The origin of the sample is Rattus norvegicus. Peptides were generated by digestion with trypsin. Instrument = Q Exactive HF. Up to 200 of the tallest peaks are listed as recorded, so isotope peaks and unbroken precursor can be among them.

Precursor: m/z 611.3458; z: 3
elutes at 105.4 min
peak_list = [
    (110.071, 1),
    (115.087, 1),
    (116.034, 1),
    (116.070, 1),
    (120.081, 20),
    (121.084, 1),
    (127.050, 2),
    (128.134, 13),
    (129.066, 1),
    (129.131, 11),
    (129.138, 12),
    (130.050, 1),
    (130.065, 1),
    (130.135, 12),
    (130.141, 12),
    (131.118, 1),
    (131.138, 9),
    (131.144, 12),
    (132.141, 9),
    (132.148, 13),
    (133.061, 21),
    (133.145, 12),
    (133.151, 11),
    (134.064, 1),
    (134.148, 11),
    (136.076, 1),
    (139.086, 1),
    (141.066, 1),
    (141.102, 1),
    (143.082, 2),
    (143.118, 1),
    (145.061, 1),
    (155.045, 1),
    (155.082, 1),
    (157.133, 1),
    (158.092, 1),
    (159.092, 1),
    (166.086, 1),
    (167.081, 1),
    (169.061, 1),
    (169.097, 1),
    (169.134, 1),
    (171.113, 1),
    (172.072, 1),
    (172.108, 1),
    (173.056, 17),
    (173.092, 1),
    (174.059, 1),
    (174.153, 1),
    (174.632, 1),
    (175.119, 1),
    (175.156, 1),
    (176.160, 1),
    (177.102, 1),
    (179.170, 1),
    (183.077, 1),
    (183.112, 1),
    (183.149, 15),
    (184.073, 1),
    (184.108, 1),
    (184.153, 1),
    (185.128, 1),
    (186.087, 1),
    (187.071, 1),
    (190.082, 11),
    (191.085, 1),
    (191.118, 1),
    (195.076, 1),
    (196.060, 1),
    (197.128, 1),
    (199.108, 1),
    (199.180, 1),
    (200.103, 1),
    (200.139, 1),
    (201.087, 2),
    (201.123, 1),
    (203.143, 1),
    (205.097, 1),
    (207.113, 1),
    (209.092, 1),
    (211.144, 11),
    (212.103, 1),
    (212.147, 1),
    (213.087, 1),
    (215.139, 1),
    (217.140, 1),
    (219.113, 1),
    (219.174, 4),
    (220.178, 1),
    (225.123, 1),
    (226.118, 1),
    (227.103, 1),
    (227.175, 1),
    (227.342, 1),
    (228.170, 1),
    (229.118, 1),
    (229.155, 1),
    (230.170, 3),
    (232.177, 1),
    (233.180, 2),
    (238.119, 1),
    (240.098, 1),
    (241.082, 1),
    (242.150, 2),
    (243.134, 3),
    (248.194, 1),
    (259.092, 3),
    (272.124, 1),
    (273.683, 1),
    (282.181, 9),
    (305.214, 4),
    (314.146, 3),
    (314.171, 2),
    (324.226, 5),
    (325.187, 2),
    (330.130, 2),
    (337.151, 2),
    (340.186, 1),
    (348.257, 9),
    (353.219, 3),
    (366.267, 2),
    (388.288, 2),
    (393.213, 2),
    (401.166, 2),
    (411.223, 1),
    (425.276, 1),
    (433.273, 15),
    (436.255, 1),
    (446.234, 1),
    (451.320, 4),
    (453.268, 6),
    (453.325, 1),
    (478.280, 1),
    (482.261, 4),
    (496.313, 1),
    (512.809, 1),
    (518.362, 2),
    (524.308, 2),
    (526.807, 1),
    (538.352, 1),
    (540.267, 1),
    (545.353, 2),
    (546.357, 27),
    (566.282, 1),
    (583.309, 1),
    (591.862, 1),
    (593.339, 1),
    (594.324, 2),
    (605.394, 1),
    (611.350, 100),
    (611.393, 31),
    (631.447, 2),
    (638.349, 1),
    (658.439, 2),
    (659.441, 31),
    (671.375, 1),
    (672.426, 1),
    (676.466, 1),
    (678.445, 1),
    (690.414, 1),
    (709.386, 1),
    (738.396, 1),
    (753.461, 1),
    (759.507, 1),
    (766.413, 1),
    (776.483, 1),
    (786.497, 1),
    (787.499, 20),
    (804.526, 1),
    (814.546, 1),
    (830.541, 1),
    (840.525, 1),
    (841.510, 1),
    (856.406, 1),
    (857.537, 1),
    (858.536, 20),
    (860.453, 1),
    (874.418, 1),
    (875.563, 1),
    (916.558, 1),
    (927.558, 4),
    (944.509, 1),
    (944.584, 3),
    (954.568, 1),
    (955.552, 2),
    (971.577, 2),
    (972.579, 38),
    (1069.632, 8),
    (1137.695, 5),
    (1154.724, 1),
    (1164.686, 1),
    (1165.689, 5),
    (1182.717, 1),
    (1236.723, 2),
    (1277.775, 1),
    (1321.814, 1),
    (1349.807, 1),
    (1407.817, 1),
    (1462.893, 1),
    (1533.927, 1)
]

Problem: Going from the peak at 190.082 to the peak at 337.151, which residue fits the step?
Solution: A gap of 147.069 fits phenylalanine (F), residue mass 147.068.

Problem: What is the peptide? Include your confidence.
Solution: [+304.2071]-QLLQANPILEAFGN (fairly confident) or [+304.2071]-QIIQANPLLEAFGN (doubtful)

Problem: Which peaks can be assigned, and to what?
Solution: 116.034: y1-NH3+, 120.081: imm F, 121.084: imm F M+1, 128.134: reporter ion, 129.131: reporter ion, 129.138: reporter ion, 130.135: reporter ion, 130.141: reporter ion, 131.138: reporter ion, 131.144: reporter ion, 132.141: reporter ion, 132.148: reporter ion, 133.145: reporter ion, 133.151: reporter ion, 134.148: reporter ion, 158.092: int(AN-CO), 172.072: y2-H2O+, 172.108: int(QA-CO), 173.056: y2-NH3+, 173.092: int(EA-CO), 174.059: y2-NH3+ M+1, 177.102: int(FG-CO), 183.077: int(EA-H2O), 183.149: int(PI-CO), 184.108: int(NP-CO), 184.153: int(PI-CO) M+1, 186.087: int(AN), 190.082: y2+, 191.085: y2+ M+1, 191.118: int(AF-CO), 199.180: int(LL-CO), 200.103: int(QA), 201.087: int(EA), 205.097: int(FG), 211.144: int(PI), 212.103: int(NP), 212.147: int(PI) M+1, 215.139: int(LE-CO), 219.113: int(AF), 225.123: int(LE-H2O), 227.175: int(LL), 242.150: int(LQ), 243.134: int(LE), 305.214: cleaved tag, 314.146: int(QAN), 314.171: int(LEA), 324.226: int(PIL), 325.187: int(NPI), 337.151: y3+, 433.273: b1+, 453.268: int(PILE), 518.362: a2+, 524.308: int(PILEA), 546.357: b2+, 611.350: precursor+++, 631.447: a3+, 659.441: b3+, 671.375: int(PILEAF), 759.507: a4+, 787.499: b4+, 830.541: a5+, 840.525: b5-H2O+, 841.510: b5-NH3+, 858.536: b5+, 860.453: y8+, 944.584: a6+, 954.568: b6-H2O+, 955.552: b6-NH3+, 972.579: b6+, 1069.632: b7+, 1154.724: a8+, 1165.689: b8-NH3+, 1182.717: b8+, 1407.817: b10-NH3+

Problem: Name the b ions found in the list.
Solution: b1, b2, b3, b4, b5, b6, b7 and b8.

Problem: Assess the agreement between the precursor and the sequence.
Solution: By calculation the m/z is 611.3461, which means an error of -0.5 ppm.